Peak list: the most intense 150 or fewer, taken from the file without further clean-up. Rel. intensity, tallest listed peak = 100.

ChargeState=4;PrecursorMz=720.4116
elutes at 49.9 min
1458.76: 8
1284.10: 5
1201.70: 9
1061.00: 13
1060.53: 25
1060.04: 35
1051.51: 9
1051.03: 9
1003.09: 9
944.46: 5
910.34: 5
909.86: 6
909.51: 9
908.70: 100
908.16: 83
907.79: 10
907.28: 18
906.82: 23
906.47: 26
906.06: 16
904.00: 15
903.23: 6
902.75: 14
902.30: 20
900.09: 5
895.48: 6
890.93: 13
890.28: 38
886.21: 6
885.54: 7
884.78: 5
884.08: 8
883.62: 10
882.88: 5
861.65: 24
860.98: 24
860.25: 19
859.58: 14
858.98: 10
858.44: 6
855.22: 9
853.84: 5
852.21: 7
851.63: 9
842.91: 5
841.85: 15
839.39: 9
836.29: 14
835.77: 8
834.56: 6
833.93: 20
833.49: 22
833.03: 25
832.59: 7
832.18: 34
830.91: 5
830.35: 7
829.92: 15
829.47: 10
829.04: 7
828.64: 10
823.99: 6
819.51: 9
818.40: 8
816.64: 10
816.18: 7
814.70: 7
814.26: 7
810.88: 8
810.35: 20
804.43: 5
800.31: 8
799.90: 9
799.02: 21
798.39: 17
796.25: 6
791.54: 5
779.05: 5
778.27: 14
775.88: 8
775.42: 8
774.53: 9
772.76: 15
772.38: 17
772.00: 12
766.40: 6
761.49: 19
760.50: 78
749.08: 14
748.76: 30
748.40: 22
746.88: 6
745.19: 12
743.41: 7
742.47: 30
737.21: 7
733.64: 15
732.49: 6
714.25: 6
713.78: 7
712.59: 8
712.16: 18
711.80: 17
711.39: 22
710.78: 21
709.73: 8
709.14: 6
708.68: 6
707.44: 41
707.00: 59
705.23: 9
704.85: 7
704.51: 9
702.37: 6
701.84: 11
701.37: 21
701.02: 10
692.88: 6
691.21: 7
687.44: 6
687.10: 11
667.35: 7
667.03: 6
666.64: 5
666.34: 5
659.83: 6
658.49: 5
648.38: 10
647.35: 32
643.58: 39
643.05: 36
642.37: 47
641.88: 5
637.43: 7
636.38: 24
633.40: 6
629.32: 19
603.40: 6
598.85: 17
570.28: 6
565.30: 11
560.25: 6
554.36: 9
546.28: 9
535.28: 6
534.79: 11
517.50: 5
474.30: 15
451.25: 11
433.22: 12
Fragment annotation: [(760.50, "b4"), (707.00, "y13 3+"), (642.37, "y6 2+"), (1060.04, "y13 2+"), (647.35, "b3"), (742.47, "b4-H2O"), (748.76, "b14 3+"), (636.38, "y3"), (629.32, "b3-H2O"), (761.49, "b4 isotope"), (798.39, "b11 2+"), (906.06, "b13 2+"), (904.00, "y10 2+"), (841.85, "b12 2+"), (433.22, "b1"), (565.30, "y2"), (451.25, "y1"), (648.38, "b3 isotope"), (839.39, "y9 2+ or b5-H2O"), (546.28, "b2"), (1201.70, "b8"), (1458.76, "b10"), (637.43, "y3 isotope"), (944.46, "b6")]
Peptide candidates:
#1 (tmtpro)-QITIPSQEQEHSQK(tmtpro)ANK(tmtpro) (confidence 99%)
Formula: C106[13C]21H211N29[15N]6O39; Mass error: +1.5 ppm; Share of listed intensity explained: 25%; Bonds covered: 14 of 16; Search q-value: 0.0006; Neutral mass: 2877.617 Da; Residues the ladder does not order: P5-S6, Q9-E10

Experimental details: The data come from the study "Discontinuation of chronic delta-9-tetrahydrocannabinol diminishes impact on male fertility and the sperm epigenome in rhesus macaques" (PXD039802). The sample originates from Macaca mulatta. Sample details: run type: fraction series; material: seminal fluid; mixed conditions: pre-THC, moderate THC, heavy THC and post-discontinuation samples plus pooled reference. The digest was prepared with trypsin. Instrument | Orbitrap Fusion. Fragment masses are of low resolution, good to about 0.5 m/z.